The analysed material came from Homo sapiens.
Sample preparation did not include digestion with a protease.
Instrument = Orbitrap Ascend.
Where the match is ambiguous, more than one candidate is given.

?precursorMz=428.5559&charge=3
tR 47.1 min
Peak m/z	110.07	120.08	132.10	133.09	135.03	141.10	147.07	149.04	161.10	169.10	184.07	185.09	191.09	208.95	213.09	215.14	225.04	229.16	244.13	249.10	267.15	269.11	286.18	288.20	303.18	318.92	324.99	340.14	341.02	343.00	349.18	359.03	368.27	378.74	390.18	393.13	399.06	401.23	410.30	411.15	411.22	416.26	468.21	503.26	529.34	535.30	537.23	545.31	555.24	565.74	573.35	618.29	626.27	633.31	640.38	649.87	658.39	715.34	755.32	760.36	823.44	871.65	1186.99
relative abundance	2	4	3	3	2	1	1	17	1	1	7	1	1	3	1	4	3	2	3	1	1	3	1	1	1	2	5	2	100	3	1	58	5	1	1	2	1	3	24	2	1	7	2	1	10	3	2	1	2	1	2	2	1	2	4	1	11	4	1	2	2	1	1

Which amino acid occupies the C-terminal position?
The residue is leucine or isoleucine (L/I).

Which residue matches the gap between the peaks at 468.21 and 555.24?
gap=87.03; residue=serine (S); residue mass=87.03

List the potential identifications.
1. MHAQSAELQRL (very strong)

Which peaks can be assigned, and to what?
132.10 y1
288.20 y2
416.26 y3
529.34 y4
658.39 y5
269.11 b2
340.14 b3
468.21 b4
555.24 b5
626.27 b6
755.32 b7
640.38 y5-H2O
537.23 b5-H2O
110.07 imm H

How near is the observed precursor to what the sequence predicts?
Calc. m/z 428.5557, error +0.5 ppm.